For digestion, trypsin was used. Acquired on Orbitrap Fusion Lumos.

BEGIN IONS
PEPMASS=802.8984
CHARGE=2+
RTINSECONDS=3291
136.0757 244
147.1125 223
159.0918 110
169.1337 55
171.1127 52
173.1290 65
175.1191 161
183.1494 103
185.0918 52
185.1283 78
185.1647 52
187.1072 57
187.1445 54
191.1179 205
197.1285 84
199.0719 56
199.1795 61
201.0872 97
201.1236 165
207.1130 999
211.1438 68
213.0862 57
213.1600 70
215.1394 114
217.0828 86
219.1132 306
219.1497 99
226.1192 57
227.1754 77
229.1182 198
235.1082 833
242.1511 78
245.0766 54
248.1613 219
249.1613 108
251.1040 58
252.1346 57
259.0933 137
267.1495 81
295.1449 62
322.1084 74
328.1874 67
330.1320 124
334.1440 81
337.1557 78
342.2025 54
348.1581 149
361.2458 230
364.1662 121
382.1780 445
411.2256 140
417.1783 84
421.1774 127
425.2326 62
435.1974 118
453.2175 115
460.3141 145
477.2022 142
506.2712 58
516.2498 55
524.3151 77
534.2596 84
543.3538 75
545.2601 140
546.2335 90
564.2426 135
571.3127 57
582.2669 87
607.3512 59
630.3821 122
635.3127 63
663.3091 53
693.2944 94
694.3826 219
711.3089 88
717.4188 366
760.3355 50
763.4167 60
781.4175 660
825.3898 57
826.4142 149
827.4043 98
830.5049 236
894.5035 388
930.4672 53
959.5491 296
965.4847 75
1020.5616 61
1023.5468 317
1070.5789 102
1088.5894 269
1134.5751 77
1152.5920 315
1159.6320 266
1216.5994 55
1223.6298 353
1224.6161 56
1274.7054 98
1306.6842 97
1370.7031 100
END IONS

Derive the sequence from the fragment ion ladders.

Charge 2+ and m/z 802.8984 put the neutral mass of the precursor at 1603.782 Da.

y ladder from the C-terminus, baseline water + proton = 19.018:
y1 147.1125: +128.0947 = K
y2 248.1613: +101.0488 = T
y3 361.2458: +113.0845 = L/I
y4 460.3141: +99.0683 = V
y5 607.3512: +147.0371 = M(+15.99)
y6 694.3826: +87.0314 = S
y7 781.4175: +87.0349 = S
y8 894.5035: +113.0860 = L/I
y9 1023.5468: +129.0433 = E
y10 1152.5920: +129.0452 = E
y11 1223.6298: +71.0378 = A
y12 1370.7031: +147.0733 = F
Spacing between the final y ion and MH+: 234.09 = a mass that would fit A + Y, or F + S, or M(+15.99) + S

In the b series, reading runs from the N-terminus and begins at a proton (1.007):
b2 235.1082: +234.1009 = a mass that would fit A + Y, or F + S, or H + P
b3 382.1780: +147.0698 = F
b4 453.2175: +71.0395 = A
b5 582.2669: +129.0494 = E
b6 711.3089: +129.0420 = E

Combined: <gap 234.1009>FAEELSSM(ox)VLTK. These steps give only the mass of each gap. Any L could be I.

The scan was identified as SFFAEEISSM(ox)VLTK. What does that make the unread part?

- SF: calculated 234.100, observed 234.1009
Calculated mass 1603.780 Da; observed 1603.782 Da.

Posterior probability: 99%
Explained peaks:
y1	147.1125
int. IS-CO	173.1290
int. VL-CO	185.1647
int. LT-CO	187.1445
int. FA-CO	191.1179
int. LT-H2O	197.1285
int. AE	201.0872
int. IS	201.1236
a2	207.1130
int. VL	213.1600
int. LT	215.1394
int. FA	219.1132
b2	235.1082
y2	248.1613
int. EE	259.0933
int. FF-CO	267.1495
int. FF	295.1449
int. SSM(ox)	322.1084
int. AEE	330.1320
int. SM(ox)V	334.1440
int. FAE	348.1581
y3	361.2458
b3-H2O	364.1662
b3	382.1780
int. SSM(ox)V	421.1774
b4-H2O	435.1974
b4	453.2175
y4	460.3141
int. FAEE	477.2022
y5-CH4SO	543.3538
b5-H2O	564.2426
b5	582.2669
y5	607.3512
y6-CH4SO	630.3821
b6-H2O	693.2944
y6	694.3826
b6	711.3089
y7-CH4SO	717.4188
y7-H2O	763.4167
y7	781.4175
y8-CH4SO	830.5049
y8	894.5035
y9-CH4SO	959.5491
y9	1023.5468
y10-CH4SO	1088.5894
y10-H2O	1134.5751
y10	1152.5920
y11-CH4SO	1159.6320
y11	1223.6298
y12	1370.7031